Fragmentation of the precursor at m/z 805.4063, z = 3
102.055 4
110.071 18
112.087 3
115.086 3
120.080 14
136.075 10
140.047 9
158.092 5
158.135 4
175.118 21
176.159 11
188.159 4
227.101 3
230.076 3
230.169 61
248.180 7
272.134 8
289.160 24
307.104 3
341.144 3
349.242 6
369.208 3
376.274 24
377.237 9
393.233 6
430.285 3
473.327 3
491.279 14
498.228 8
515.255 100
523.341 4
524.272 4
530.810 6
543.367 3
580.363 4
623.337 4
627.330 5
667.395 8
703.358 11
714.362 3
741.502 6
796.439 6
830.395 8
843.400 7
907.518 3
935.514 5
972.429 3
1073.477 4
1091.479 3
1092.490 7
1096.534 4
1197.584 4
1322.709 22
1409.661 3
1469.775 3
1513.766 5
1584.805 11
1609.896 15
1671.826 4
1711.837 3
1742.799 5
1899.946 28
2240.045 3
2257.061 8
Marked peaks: y1 +R (175.118); y2 +N (289.160); y4 +PE (515.255); y7 +SLD (830.395); y9 +FD (1092.490); y12 +K(tmt)FD (1711.837); b1 +(tmt)-F (377.237); b2 +N (491.279); b4 +PD (703.358); b5²⁺ +K(tmt) (530.810); b7 +FD (1322.709); b8 +F (1469.775); b9 +D (1584.805); b10 +S (1671.826); b12 +LD (1899.946); y1-NH3 (158.092); y2-NH3 (272.134); y4-NH3 (498.228); a1 (349.242); PE internal (227.101); PEN internal (341.144); E immonium (102.055); R-NH3 immonium (112.087); F immonium (120.080); cleaved tag (230.169)
Possible identities:
1. (tmt)-FNPDK(tmt)FDFDSLDPENR (almost certain)
Modifications: a TMT 6/10/11-plex tag on the N-terminus and a TMT 6/10/11-plex tag on K5
Elemental formula: C103[13C]8H162N24[15N]2O34
Mass error: +0.6 ppm
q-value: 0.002
Source protein: Calponin-homology (CH) domain-containing protein (NEMVEDRAFT_v1g118436, A7SHE6)
Residues: 44-59
Protein's organism: Nematostella vectensis
Residues whose order the peaks leave open: P3-D4, F6-D7, L11-D12, P13-E14

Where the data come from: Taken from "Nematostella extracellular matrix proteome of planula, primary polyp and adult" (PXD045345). Material from Nematostella vectensis was analysed. Digestion enzyme: trypsin. Analysis was carried out on Q Exactive.